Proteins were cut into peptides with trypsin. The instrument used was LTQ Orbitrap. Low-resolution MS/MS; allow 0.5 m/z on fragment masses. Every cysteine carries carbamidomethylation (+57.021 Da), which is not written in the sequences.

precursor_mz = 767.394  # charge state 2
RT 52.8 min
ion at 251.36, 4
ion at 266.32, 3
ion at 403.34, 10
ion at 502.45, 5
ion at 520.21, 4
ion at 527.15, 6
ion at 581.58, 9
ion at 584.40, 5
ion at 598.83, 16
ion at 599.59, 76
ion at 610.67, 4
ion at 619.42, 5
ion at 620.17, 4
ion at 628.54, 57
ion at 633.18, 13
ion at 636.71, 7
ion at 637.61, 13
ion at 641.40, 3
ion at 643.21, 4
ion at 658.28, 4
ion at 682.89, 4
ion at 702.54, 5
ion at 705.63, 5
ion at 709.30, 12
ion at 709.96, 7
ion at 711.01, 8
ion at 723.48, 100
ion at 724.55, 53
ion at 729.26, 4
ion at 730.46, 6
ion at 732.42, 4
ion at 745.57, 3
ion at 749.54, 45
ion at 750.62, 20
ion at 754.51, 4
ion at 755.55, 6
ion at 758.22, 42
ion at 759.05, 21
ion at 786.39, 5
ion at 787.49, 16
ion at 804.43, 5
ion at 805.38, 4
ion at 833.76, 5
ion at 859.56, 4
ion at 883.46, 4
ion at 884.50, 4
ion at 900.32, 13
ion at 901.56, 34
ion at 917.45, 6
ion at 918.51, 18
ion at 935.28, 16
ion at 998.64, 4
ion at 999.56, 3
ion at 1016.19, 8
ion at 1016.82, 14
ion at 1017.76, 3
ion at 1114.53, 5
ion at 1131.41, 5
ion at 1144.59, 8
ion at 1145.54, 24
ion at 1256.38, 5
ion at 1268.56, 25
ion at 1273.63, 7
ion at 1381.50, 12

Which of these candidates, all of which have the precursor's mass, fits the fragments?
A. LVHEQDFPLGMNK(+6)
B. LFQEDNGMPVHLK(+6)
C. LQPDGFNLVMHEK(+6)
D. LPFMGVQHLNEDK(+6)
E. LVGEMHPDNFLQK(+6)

B, that is, LFQEDNGMPVHLK(+6).

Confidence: 0.99
Peaks accounted for: 599.59: y5; 628.54: y11-H2O^2; 758.22: precursor-H2O^2; 901.56: y8; 1268.56: b11; 1145.54: y10; 918.51: b8-NH3; 787.49: y7; 935.28: b8; 633.18: b5; 637.61: y11^2; 1381.50: b12; 403.34: y3; 711.01: y12^2; 1273.63: y11; 730.46: y6; 917.45: b8-H2O; 1114.53: b10-NH3; 786.39: b7-H2O; 1131.41: b10; 804.43: b7; 502.45: y4; 884.50: y8-NH3; 998.64: y9-H2O; 883.46: y8-H2O; 729.26: b6-H2O; 266.32: y2